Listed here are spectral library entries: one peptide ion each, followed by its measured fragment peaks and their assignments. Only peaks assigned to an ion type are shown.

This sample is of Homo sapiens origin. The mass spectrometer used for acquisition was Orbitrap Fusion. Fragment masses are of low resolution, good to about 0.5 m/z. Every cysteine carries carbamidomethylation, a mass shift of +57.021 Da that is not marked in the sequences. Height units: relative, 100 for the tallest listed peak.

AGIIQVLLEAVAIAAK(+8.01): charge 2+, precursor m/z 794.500
[137.13,8] = y1-H2O; [155.09,9] = y1;
[226.18,13] = y2; [242.13,100] = b3;
[297.21,25] = y3; [327.26,23] = a4;
[355.18,28] = b4; [410.28,22] = y4;
[466.31,9] = b5-NH3; [481.31,27] = y5;
[482.37,8] = y5 iso1; [483.35,16] = b5;
[554.33,8] = a6; [580.38,15] = y6;
[582.34,16] = b6; [651.41,21] = y7;
[780.44,30] = y8; [893.52,40] = y9;
[894.51,27] = y9 iso1; [1006.59,54] = y10;
[1007.57,39] = y10 iso1; [1105.66,36] = y11;
[1106.66,30] = y11 iso1; [1233.68,22] = y12;
[1234.68,21] = y12 iso1
Confidence: 99%

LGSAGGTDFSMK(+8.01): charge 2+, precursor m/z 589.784
[120.10,11] = immonium F; [137.18,23] = y1-H2O;
[143.09,17] = a2; [155.13,14] = y1;
[171.10,41] = b2; [240.15,25] = b3-H2O;
[258.11,21] = b3; [268.14,5] = y2-H2O;
[286.22,15] = y2; [301.20,6] = a4;
[311.19,9] = b4-H2O; [373.27,25] = y3;
[495.85,9] = y10-H2O^2+; [502.23,4] = y4-H2O;
[520.28,28] = y4; [521.24,6] = y4 iso1;
[524.39,12] = y11-H2O^2+; [635.26,9] = y5;
[636.30,5] = y5 iso1; [736.38,9] = y6;
[793.40,28] = y7; [794.40,10] = y7 iso1;
[832.44,10] = y8-H2O; [850.43,100] = y8;
[851.42,39] = y8 iso1; [921.46,30] = y9;
[922.43,14] = y9 iso1; [1008.44,17] = y10;
[1009.49,10] = y10 iso1; [1047.44,9] = y11-H2O;
[1065.49,36] = y11; [1066.49,21] = y11 iso1
Confidence: 99%

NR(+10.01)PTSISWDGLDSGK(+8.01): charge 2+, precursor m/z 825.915
[137.05,63] = y1-H2O; [155.14,35] = y1;
[159.08,13] = immonium W; [212.14,37] = y2;
[264.17,32] = b2-NH3; [281.16,40] = b2;
[299.17,100] = y3; [414.19,36] = y4;
[527.38,14] = y5; [584.40,37] = y6;
[651.38,24] = a6; [766.39,16] = b7;
[952.46,16] = b8; [972.46,19] = y9;
[1067.50,70] = b9; [1068.44,31] = b9 iso1;
[1124.56,31] = b10; [1125.56,20] = b10 iso1;
[1209.60,26] = a11; [1237.66,14] = b11;
[1352.62,55] = b12; [1353.58,35] = b12 iso1;
[1370.67,13] = y13
Confidence: 99%

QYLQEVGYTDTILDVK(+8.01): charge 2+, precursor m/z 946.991
[155.14,29] = y1; [254.18,50] = y2;
[264.12,89] = a2; [274.09,36] = b2-H2O;
[292.15,56] = b2; [369.20,41] = y3;
[387.17,21] = b3-H2O; [388.14,38] = b3-NH3;
[405.22,74] = b3; [482.28,48] = y4;
[515.28,19] = b4-H2O; [516.24,29] = b4-NH3;
[595.37,23] = y5; [644.31,24] = b5-H2O;
[645.31,48] = b5-NH3; [646.30,24] = b5-NH3 iso1;
[696.42,28] = y6; [811.41,22] = y7;
[912.44,35] = y8; [938.15,44] = parent-H2O^2+;
[1075.47,24] = y9; [1132.53,100] = y10;
[1133.59,61] = y10 iso1; [1179.53,31] = b10-H2O;
[1231.64,37] = y11; [1232.63,34] = y11 iso1;
[1360.69,30] = y12; [1361.64,32] = y12 iso1;
[1471.68,24] = y13-NH3
Confidence: 99%

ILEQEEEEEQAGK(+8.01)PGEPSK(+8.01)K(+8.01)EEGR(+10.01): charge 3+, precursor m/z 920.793
[199.10,32] = a2; [227.04,29] = b2;
[242.03,15] = y2; [620.31,40] = y11^2+;
[716.79,19] = y13^2+ or y19^3+; [752.24,15] = y14^2+ or b13-H2O^2+;
[755.46,10] = y6-NH3; [816.52,16] = y15^2+;
[881.28,32] = y16^2+; [914.80,13] = parent-H2O^3+;
[939.37,11] = y8-NH3; [945.49,29] = y17^2+;
[956.45,42] = y8; [1009.93,53] = y18^2+;
[1074.36,27] = y19^2+; [1139.34,66] = y20^2+;
[1203.43,31] = y21^2+; [1221.51,10] = y11-H2O;
[1239.65,100] = y11; [1240.61,33] = y11 iso1;
[1267.81,85] = y22^2+; [1324.19,20] = y23^2+
Confidence: 99%

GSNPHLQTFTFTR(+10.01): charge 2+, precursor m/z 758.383
[185.11,18] = y1; [241.07,4] = b3-H2O;
[242.09,11] = b3-NH3; [259.04,10] = b3;
[268.08,5] = y2-H2O; [286.14,7] = y2;
[356.11,7] = b4; [433.24,5] = y3;
[465.19,14] = a5; [476.20,11] = b5-NH3;
[477.18,4] = b5-NH3 iso1; [493.15,15] = b5;
[494.24,4] = b5 iso1; [534.26,8] = y4;
[580.91,40] = y9^2+; [606.36,9] = b6;
[629.50,50] = y10^2+; [681.33,11] = y5;
[734.42,5] = b7; [749.60,11] = parent-H2O^2+;
[782.35,27] = y6; [783.39,9] = y6 iso1;
[892.41,9] = y7-H2O; [910.41,73] = y7;
[911.46,27] = y7 iso1; [1005.50,6] = y8-H2O;
[1023.52,100] = y8; [1024.50,45] = y8 iso1;
[1160.54,27] = y9; [1161.54,18] = y9 iso1;
[1257.61,21] = y10; [1258.58,13] = y10 iso1
Confidence: 99%